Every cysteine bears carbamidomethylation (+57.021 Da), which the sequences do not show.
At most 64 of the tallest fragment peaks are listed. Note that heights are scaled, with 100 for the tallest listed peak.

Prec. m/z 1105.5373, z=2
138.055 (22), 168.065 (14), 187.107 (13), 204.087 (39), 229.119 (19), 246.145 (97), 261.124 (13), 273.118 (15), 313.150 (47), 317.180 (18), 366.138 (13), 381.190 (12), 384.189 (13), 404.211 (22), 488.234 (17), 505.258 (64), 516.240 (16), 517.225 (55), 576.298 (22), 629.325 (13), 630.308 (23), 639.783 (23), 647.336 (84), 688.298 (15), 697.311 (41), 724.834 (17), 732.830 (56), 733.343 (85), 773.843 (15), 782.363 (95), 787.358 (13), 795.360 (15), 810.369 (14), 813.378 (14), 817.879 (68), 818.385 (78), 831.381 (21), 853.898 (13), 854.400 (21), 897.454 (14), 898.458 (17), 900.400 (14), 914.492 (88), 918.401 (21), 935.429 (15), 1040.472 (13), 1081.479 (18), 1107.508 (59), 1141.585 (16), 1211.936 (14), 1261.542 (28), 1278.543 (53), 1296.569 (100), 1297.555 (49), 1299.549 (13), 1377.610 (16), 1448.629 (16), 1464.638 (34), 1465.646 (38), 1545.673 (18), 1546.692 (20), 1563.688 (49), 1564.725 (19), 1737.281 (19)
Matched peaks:
187.11: b2
229.12: y2-NH3
246.15: y2
273.12: int. SAN
313.15: int. TNP
317.18: y3
384.19: int. TNPA
404.21: y4
488.23: y5-NH3
505.26: y5
576.30: y6
629.33: y7-H2O
630.31: y7-NH3
647.34: y7
813.38: b10-H2O
831.38: b10
897.45: y10-NH3
900.40: b11-H2O
914.49: y10
918.40: b11
1081.48: b12
1278.54: b14-H2O
1296.57: b14
1464.64: b16
1465.65: b16 isotope
1546.69: b17-NH3
Ranked matches:
  VSAGN(deam)GGSSLSYTNPAVAATSANL (confidence 0.85)
  other (confidence 0.15)
PTMs: deamidation on N5
Intensity explained: 45%
Bond coverage: 12 of 23
Species: Homo sapiens
Stretches of unproven order: V1-S2, A3-L10, T13-N14, P15-A16, N23-L24

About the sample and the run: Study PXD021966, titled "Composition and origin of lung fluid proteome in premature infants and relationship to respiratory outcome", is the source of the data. Sampled organism(s): Homo sapiens. Global proteomics of tracheal aspirate and plasma from intubated extremely premature infants with lung injury, to find the composition and origin of lung fluid proteins and candidate biomarkers of later respiratory outcome. This deposit contains tracheal aspirate and plasma runs from different infants. Recorded for this sample: material: tracheal aspirate; clinical group: intubated premature infant with lung injury. Protease: trypsin. Acquisition details: instrument Q Exactive, fragmentation HCD.